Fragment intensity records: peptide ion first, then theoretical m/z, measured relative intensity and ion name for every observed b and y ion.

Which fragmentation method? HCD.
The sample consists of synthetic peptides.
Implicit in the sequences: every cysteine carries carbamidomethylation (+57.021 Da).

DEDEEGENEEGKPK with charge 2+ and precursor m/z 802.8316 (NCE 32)
1. 147.11,12 y1
2. 244.17,100 y2
3. 245.08,84 b2
4. 360.10,68 b3
5. 429.28,25 y4
6. 489.15,24 b4
7. 680.80,22 y12^2+
8. 801.41,32 y7
9. 987.47,92 y9
10. 1116.52,41 y10

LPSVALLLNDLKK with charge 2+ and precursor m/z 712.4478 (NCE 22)
1. 147.11,31 y1
2. 211.14,14 b2
3. 275.21,11 y2
4. 298.18,7 b3
5. 388.29,10 y3
6. 397.24,21 b4
7. 468.28,28 b5
8. 503.32,6 y4
9. 563.86,3 y10^2+
10. 581.37,23 b6
11. 607.38,30 y11^2+
12. 617.36,22 y5
13. 655.91,100 y12^2+
14. 694.45,25 b7
15. 730.45,45 y6
16. 807.53,14 b8
17. 843.53,32 y7
18. 921.58,3 b9
19. 956.61,30 y8
20. 1027.65,36 y9
21. 1036.60,13 b10
22. 1126.72,5 y10
23. 1213.75,19 y11
24. 1277.78,13 b12

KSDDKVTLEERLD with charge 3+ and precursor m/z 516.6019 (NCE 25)
1. 134.04,52 y1
2. 331.16,5 b3
3. 337.18,10 b6^2+
4. 387.70,19 y6^2+
5. 438.23,13 y7^2+
6. 444.25,13 b8^2+
7. 446.19,5 b4
8. 487.76,6 y8^2+
9. 508.77,4 b9^2+
10. 532.27,17 y4
11. 551.81,4 y9^2+
12. 574.28,18 b5
13. 609.32,14 y10^2+
14. 651.34,4 b11^2+
15. 661.32,47 y5
16. 666.84,12 y11^2+
17. 673.35,12 b6
18. 710.35,100 y12^2+
19. 774.40,27 y6
20. 875.45,30 y7
21. 974.52,4 y8